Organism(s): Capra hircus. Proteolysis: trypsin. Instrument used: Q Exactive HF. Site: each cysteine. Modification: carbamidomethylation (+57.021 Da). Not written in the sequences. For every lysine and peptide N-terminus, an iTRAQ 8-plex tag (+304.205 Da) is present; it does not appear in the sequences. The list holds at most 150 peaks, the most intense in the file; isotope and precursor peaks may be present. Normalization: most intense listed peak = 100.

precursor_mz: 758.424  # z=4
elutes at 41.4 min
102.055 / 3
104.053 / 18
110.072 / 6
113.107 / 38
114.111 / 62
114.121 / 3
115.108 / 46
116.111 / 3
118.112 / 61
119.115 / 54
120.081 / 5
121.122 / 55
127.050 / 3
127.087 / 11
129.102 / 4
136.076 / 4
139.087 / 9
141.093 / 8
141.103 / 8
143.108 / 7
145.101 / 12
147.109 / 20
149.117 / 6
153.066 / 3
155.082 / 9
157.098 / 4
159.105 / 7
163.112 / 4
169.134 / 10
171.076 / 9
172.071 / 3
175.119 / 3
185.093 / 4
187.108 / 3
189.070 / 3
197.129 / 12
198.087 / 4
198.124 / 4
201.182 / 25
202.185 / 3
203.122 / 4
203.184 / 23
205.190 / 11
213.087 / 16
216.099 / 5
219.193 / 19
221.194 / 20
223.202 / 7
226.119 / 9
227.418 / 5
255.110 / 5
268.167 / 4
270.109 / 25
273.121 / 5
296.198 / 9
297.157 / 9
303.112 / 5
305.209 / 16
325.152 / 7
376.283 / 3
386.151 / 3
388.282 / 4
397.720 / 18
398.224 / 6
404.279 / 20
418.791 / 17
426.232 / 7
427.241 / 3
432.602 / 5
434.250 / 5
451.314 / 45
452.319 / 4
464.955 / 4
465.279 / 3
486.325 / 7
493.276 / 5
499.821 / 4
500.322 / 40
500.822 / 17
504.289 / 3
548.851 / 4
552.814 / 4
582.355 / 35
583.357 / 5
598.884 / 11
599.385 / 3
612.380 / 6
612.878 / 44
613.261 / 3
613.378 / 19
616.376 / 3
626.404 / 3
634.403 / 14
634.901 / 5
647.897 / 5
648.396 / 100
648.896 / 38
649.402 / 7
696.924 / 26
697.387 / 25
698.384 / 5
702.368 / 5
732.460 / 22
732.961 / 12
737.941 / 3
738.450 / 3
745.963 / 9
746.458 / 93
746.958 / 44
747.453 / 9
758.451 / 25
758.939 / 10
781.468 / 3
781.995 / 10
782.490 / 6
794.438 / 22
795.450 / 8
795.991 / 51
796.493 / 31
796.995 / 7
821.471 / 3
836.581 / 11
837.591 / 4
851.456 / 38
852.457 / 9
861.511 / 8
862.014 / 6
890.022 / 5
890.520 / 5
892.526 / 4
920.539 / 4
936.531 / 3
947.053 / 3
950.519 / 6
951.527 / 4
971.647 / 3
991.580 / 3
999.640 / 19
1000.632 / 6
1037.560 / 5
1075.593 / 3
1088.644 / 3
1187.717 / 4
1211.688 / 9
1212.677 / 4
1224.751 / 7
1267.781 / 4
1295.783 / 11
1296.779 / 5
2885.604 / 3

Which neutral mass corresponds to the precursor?
Evaluating 4 × (m/z − 1.00728) gives 3029.667 Da.

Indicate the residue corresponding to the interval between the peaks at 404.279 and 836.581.
The match is lysine (K) with an iTRAQ 8-plex tag: gap 432.302, residue mass 432.300.

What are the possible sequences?
  VKYPQAPVVMGNTSVGPDMK, secure, 99%

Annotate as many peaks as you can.
imm M: 104.053
reporter: 113.107
reporter: 114.111
reporter: 114.121
reporter: 115.108
reporter: 116.111
reporter: 118.112
reporter: 119.115
reporter: 121.122
int(GP-CO): 127.087
int(VG-CO): 129.102
imm Y: 136.076
int(GP): 155.082
int(VG): 157.098
int(PV-CO): 169.134
int(GN): 172.071
int(PD-CO): 185.093
int(SV): 187.108
int(MG): 189.070
int(PV): 197.129
int(NT-H2O): 198.087
int(PQ-CO): 198.124
int(PD): 213.087
int(NT): 216.099
int(PQ): 226.119
int(APV): 268.167
int(GPD): 270.109
int(PVV): 296.198
int(PQA): 297.157
int(MGN): 303.112
tag ion: 305.209
a1+: 376.283
y4++: 397.720
y4++ isotope: 398.224
b1+: 404.279
b2++: 418.791
y5++: 426.232
y1+: 451.314
y1+ isotope: 452.319
int(PQAPV): 493.276
b3++: 500.322
b3++ isotope: 500.822
b4++: 548.851
y2+: 582.355
y2+ isotope: 583.357
b5++: 612.878
b5++ isotope: 613.378
b6++: 648.396
b6++ isotope: 648.896
b6++ 2nd isotope: 649.402
b7++: 696.924
y3+: 697.387
b8-NH3++: 737.941
b8++: 746.458
b8++ isotope: 746.958
b8++ 2nd isotope: 747.453
y4+: 794.438
b9++: 795.991
b9++ isotope: 796.493
b9++ 2nd isotope: 796.995
b2+: 836.581
b2+ isotope: 837.591
y5+: 851.456
y5+ isotope: 852.457
b10++: 861.511
b10++ isotope: 862.014
b11++: 890.022
b11++ isotope: 890.520
b12++: 947.053
y6+: 950.519
y6+ isotope: 951.527
a3+: 971.647
b3+: 999.640
y7+: 1037.560
b5+: 1224.751
b6+: 1295.783
b6+ isotope: 1296.779

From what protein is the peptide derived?
aldehyde oxidase (A0A8C2NJ88), residues 257 to 276 (shared; other genes: 1).

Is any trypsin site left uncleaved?
n = 1; after K2.

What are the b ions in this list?
b1, b2, b3, b4, b5, b6, b7, b8, b9, b10, b11 and b12.